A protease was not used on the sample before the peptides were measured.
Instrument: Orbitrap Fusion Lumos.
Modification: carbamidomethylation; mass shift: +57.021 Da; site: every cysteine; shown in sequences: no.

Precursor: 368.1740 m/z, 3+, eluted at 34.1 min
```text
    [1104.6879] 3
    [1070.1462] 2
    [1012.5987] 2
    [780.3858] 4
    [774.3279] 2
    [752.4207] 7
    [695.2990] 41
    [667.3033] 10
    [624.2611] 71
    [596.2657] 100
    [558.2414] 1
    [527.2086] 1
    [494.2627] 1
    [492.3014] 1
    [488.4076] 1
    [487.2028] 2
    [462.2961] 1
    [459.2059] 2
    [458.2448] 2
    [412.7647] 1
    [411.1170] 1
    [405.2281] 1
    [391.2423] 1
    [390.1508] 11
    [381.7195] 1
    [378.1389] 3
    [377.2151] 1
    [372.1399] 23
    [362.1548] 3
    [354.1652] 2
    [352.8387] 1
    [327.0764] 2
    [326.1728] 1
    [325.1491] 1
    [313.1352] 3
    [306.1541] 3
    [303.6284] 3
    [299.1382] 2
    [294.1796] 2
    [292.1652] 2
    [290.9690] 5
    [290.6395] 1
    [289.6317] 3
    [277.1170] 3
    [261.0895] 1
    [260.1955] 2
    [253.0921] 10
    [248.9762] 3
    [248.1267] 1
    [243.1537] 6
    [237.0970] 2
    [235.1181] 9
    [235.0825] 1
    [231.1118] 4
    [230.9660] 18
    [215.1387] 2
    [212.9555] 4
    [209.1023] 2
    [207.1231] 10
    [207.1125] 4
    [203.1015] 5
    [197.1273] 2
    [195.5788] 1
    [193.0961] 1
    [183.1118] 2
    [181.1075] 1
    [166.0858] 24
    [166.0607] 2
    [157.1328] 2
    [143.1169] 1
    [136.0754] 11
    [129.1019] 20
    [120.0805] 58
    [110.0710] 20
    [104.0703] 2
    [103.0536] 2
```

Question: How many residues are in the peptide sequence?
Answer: A total of 9 residues.

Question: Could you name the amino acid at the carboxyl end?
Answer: It is phenylalanine (F).

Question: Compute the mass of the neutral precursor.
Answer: With 1.00728 as the proton mass, (m/z − 1.00728) × 3 = 1101.500 Da.

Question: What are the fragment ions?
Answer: y1 at 166.0858, b2 at 253.0921, b3 at 390.1508, b3^2 at 195.5788, b4 at 487.2028, b5 at 624.2611, b6 at 695.2990, y2-H2O at 277.1170, b2-H2O at 235.0825, b3-H2O at 372.1399, b5-H2O^2 at 303.6284, a3 at 362.1548, a4 at 459.2059, a5 at 596.2657, a6 at 667.3033, int(HA-CO) at 181.1075, int(HP-CO) at 207.1231, int(HA) at 209.1023, int(HP) at 235.1181, int(PHA) at 306.1541, immonium H at 110.0710, immonium F at 120.0805

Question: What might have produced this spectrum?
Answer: HDHPHALEF - 0.99